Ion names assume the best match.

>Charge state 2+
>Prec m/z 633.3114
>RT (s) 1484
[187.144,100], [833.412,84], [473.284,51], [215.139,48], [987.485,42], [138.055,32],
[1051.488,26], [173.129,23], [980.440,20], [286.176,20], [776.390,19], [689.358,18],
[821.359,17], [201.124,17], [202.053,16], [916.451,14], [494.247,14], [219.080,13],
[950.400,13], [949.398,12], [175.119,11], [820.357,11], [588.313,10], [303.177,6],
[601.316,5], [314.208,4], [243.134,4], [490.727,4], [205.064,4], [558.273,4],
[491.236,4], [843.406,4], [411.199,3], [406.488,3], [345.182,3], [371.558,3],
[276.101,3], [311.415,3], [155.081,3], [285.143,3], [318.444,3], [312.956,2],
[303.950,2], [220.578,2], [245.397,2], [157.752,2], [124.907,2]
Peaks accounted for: 175.119: y1, 303.177: y2, 473.284: y4, 588.313: y5, 689.358: y6, 345.182: y6²⁺, 776.390: y7, 833.412: y8, 980.440: y9, 490.727: y9²⁺, 1051.488: y10, 215.139: b2, 286.176: b3, 916.451: y9-CH4SO, 987.485: y10-CH4SO, 187.144: a2, 601.316: p-CH4SO²⁺, 205.064: internal-M[Oxidation]G, 219.080: internal-AM[Oxidation], 276.101: internal-AM[Oxidation]G
Sequences that fit:
1. TIAM[Oxidation]GSTDGLQR | 99%
Mods: oxidation on M4
Calculated mass: 1264.6082 Da
Precursor mass error: +0.1 ppm
Backbone bonds with an ion: 9 of 11
Order taken from the database: T1-I2, G9-L10

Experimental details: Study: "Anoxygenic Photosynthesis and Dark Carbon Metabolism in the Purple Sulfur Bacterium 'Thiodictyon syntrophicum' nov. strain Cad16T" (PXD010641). Material from Candidatus Thiodictyon syntrophicum str. Cad16 was analysed. Sample details: strain: Cad16T; genome: GCA_002813775.1; material: cells from in situ dialysis bag culture; medium: autotrophic Pfennig's medium II; setting: Lake Cadagno chemocline, in situ. The proteins had been digested by trypsin. Note that the data were acquired on Q Exactive with HCD fragmentation.